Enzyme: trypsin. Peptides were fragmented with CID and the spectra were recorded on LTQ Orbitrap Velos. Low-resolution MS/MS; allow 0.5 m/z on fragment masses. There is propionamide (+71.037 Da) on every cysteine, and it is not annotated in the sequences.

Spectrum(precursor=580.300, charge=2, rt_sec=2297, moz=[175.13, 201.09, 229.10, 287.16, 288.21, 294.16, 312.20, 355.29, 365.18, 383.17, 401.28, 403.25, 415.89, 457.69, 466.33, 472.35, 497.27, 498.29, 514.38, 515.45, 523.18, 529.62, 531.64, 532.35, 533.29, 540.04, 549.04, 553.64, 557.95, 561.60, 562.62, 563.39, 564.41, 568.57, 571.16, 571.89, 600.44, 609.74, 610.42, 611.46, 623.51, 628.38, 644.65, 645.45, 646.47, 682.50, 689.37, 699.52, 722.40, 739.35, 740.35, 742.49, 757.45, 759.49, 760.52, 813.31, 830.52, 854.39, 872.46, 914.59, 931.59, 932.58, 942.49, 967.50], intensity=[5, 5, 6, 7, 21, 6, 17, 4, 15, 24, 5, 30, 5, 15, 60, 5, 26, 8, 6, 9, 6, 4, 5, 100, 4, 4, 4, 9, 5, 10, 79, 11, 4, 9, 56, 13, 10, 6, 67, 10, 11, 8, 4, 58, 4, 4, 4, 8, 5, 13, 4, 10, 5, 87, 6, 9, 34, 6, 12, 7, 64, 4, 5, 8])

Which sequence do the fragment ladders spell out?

The neutral mass calculated from the precursor m/z 580.300 and charge 2+ is 1158.585 Da.

Beginning at water plus a proton (19.018), read the y ions from the C-terminus:
y1 175.13: +156.11 = R
y2 288.21: +113.08 = L/I
y3 403.25: +115.04 = D
y4 532.35: +129.10 = E
y5 645.45: +113.10 = L/I
y6 759.49: +114.04 = N
y7 830.52: +71.03 = A
y8 931.59: +101.07 = T
Intact peptide (MH+) less the final y ion: 228.00 = a gap, perhaps D + L/I, or E + V, or M + P, or N + N

b series, reading in from the N-terminus, initial value a proton (1.007):
b2 229.10: +228.09 = a gap, perhaps D + L/I, or E + V, or M + P, or N + N
b4 401.28: +172.18 = a gap, perhaps A + T, or D + G
b? 757.45: +356.17 = a gap that this step does not resolve
b? 872.46: +115.01 = D
From the last b ion to the whole peptide (MH+ - H2O): 269.12 = a gap, perhaps L/I + R

Partial sequence: [228.09]TANLEDLR. Any L could be I.

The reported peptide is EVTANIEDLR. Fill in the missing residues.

228.09: EV, 228.111 by calculation
Calculated mass 1158.588 Da; observed 1158.585 Da.

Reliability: 0.99
Assigned peaks: {"y4": 532.35, "y6": 759.49, "b6-H2O": 610.42, "y8": 931.59, "y8^2": 466.33, "y5": 645.45, "prec-H2O^2": 571.16, "y7": 830.52, "y3": 403.25, "b5-H2O": 497.27, "b4-H2O": 383.17, "y2": 288.21, "b3-H2O": 312.20, "b7-H2O": 739.35, "b8": 872.46, "b6-H2O M+1": 611.46, "y6-NH3": 742.49, "a6": 600.44, "b9-H2O": 967.50, "y8-NH3": 914.59, "b2": 229.10, "b8-H2O": 854.39, "y4-H2O": 514.38, "y6 M+1": 760.52, "y7^2": 415.89, "b4": 401.28, "a2": 201.09, "b7": 757.45, "y1": 175.13, "y8 M+1": 932.58, "y5 M+1": 646.47, "y4 M+1": 533.29}